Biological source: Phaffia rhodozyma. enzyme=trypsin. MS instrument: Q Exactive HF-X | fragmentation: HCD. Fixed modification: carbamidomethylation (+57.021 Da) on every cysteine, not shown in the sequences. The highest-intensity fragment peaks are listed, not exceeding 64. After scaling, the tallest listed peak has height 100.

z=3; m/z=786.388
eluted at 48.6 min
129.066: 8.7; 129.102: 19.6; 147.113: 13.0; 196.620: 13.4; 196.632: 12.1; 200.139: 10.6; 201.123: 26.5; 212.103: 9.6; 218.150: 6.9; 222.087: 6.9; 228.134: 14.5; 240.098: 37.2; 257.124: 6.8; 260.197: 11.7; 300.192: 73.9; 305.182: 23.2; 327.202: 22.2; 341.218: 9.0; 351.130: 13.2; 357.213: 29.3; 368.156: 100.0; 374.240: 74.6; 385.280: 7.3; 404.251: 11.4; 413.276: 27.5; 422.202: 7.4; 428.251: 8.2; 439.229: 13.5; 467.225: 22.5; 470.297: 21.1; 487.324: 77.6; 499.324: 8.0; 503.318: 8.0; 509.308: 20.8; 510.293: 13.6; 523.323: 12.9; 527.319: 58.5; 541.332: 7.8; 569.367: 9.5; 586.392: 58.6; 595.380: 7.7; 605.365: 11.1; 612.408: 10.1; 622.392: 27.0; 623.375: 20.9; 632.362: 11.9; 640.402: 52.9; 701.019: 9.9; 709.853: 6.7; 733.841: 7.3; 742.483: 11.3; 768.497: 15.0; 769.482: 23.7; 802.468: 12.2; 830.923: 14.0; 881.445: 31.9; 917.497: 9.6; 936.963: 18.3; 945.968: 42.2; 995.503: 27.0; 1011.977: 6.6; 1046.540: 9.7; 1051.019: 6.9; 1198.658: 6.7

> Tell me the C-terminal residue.
K = lysine.

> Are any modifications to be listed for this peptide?
Yes: cyclisation to pyroglutamate on the N-terminus and a diglycine remnant of ubiquitin on K7.

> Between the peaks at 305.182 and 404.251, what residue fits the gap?
A residue mass of 99.068, that of valine (V), matches the observed gap of 99.069.

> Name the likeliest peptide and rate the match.
[-17.0265]-QQQVETK[+114.0429]DEKEDGIEVVSAK, 95%

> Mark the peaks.
y1 147.113; y2 218.150; y3 305.182; y4 404.251; y5 503.318; y6 632.362; y8 802.468; y9 917.497; y10 1046.540; y13 2+ 709.853; y14 2+ 830.923; y15 2+ 881.445; y16 2+ 945.968; y17 2+ 995.503; b2 240.098; b3 368.156; b4 467.225; y1-H2O 129.102; y2-H2O 200.139; y2-NH3 201.123; y16-H2O 2+ 936.963; y18-NH3 2+ 1051.019; b2-H2O 222.087; b3-NH3 351.130; a2 212.103; a4 439.229; int(VVSA) 357.213

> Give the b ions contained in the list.
b2, b3 and b4.

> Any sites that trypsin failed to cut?
The peptide has 1, after K10.

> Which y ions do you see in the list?
y1, y2, y3, y4, y5, y6, y8, y9, y10, y13, y14, y15, y16 and y17.

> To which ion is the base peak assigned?
You are looking at b3 at m/z 368.156, which corresponds to the first 3 residues (QQQ), charge 1+.